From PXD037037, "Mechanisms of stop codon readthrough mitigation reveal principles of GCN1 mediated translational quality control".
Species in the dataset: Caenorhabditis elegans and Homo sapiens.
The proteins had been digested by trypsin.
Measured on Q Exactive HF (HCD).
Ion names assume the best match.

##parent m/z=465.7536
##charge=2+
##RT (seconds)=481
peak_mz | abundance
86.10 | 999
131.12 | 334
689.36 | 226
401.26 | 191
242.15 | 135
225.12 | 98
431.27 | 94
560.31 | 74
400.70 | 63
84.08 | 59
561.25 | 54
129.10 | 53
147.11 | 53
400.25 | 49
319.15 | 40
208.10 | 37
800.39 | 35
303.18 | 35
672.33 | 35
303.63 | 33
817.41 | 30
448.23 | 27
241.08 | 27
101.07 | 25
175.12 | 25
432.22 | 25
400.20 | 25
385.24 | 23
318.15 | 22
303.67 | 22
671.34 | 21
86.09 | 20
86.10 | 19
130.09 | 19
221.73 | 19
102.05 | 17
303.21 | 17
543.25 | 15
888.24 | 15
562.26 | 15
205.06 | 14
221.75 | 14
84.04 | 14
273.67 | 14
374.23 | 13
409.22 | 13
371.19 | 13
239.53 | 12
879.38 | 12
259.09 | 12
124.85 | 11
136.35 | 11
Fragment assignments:
y1 +K	147.11
y2 +R	303.21
y3 +Q	431.27
y4 +E	560.31
y5 +E	689.36
y6 +Q	817.41
y6^2	409.22
b2 +LQ	242.15
b3 +E	371.19
y1-H2O	129.10
y1-NH3	130.09
y5-H2O	671.34
y5-NH3	672.33
y6-NH3	800.39
y6-H2O^2	400.20
y6-NH3^2	400.70
b2-NH3	225.12
internal-EE-H2O	241.08
internal-EE	259.09
E-H2O immonium	84.04
K-NH3 immonium	84.08
L/I immonium	86.10
Q immonium	101.07
E immonium	102.05
Peptide candidates:
- LQEEQRK [very strong, 98%]
Mods: none | Molecular formula: C38H67N13O14 | Precursor error: -0.4 ppm | Share of listed intensity explained: 66% | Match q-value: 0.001